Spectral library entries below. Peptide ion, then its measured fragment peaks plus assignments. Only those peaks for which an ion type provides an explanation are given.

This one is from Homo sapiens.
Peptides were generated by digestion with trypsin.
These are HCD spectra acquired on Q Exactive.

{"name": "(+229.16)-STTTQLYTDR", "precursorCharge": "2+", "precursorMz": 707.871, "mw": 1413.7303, "productMz": [101.071, 112.087, 136.076, 158.092, 175.119, 230.113, 230.170, 273.119, 289.207, 317.202, 418.249, 519.297, 554.257, 602.334, 620.345, 720.407, 748.403, 861.486, 1240.624], "intensity": [9, 14, 36, 18, 100, 6, 73, 9, 9, 12, 8, 11, 6, 7, 11, 6, 31, 12, 5], "label": ["immonium Q", "immonium R-NH3", "immonium Y", "y(1)-NH3", "y(1)", "TQ internal", "intact tag", "y(2)-NH3", "a(1)", "b(1)", "b(2)", "b(3)", "y(4)", "b(4)-H2O", "b(4)", "a(5)", "b(5)", "b(6)", "b(9)"]}
Certainty: 0.99

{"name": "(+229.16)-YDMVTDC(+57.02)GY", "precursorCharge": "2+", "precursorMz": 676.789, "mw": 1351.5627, "productMz": [104.053, 133.043, 136.076, 182.081, 189.087, 190.064, 217.082, 218.059, 230.170, 239.102, 276.065, 365.238, 381.122, 393.233, 399.133, 508.260, 611.306, 639.300, 710.374, 738.368, 821.406, 839.416, 954.443], "intensity": [9, 42, 82, 50, 4, 5, 12, 16, 39, 19, 6, 6, 4, 12, 7, 100, 12, 90, 14, 38, 7, 7, 18], "label": ["immonium M", "immonium C(cam)", "immonium Y", "y(1)", "TD-CO internal", "C(+57.02)G-CO internal", "TD internal", "C(+57.02)G internal", "intact tag", "y(2)", "DC(+57.02) internal", "a(1)", "y(3)-H2O", "b(1)", "y(3)", "b(2)", "a(3)", "b(3)", "a(4)", "b(4)", "b(5)-H2O", "b(5)", "b(6)"]}
Certainty: 0.99

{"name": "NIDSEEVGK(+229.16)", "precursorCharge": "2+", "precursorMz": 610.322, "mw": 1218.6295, "productMz": [102.055, 185.056, 200.139, 203.066, 211.108, 217.082, 228.134, 230.170, 259.092, 326.134, 343.161, 376.275, 433.297, 532.365, 643.398, 661.408, 790.450, 877.481, 992.509], "intensity": [7, 4, 100, 6, 10, 5, 22, 38, 5, 6, 7, 19, 71, 31, 4, 16, 5, 9, 11], "label": ["immonium E", "DS-H2O internal", "a(2)", "DS internal", "b(2)-NH3", "SE internal", "b(2)", "intact tag", "EE internal", "b(3)-NH3", "b(3)", "y(1)", "y(2)", "y(3)", "y(4)-H2O", "y(4)", "y(5)", "y(6)", "y(7)"]}
Certainty: 0.99

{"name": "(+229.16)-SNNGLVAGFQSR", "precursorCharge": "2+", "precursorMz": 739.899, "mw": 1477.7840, "productMz": [101.071, 112.087, 120.081, 158.092, 175.119, 230.170, 289.207, 317.202, 602.309, 687.399, 715.393, 731.390, 814.461, 942.522], "intensity": [9, 11, 34, 17, 53, 100, 9, 15, 19, 10, 27, 16, 16, 11], "label": ["immonium Q", "immonium R-NH3", "immonium F", "y(1)-NH3", "y(1)", "intact tag", "a(1)", "b(1)", "b(4)", "a(5)", "b(5)", "p-NH3 2+", "b(6)", "b(8)"]}
Certainty: 0.99